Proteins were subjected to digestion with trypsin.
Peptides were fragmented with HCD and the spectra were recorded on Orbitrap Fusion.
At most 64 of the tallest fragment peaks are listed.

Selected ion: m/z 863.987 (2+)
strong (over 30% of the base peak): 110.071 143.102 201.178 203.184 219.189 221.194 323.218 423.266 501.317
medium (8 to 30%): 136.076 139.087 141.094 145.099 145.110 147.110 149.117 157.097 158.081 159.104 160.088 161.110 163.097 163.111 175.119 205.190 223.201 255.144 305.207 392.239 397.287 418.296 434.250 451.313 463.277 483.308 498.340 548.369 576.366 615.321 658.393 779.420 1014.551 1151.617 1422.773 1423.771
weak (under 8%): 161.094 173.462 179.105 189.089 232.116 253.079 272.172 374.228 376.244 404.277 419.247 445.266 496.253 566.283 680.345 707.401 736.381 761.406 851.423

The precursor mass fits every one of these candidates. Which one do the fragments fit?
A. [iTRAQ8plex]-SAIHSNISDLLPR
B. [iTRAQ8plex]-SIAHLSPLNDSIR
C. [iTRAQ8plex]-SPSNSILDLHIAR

Best fit: A
How many b and y ions match? 9 for A, 5 for B and 3 for C.

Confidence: 0.99
Interpreted peaks: [(110.07, "Imm-H"), (175.12, "y1"), (255.14, "y2-NH3"), (272.17, "y2"), (392.24, "b1"), (445.27, "b2-H2O"), (463.28, "b2"), (498.34, "y4"), (548.37, "a3"), (576.37, "b3"), (615.32, "b9++"), (1014.55, "y9"), (1151.62, "y10")]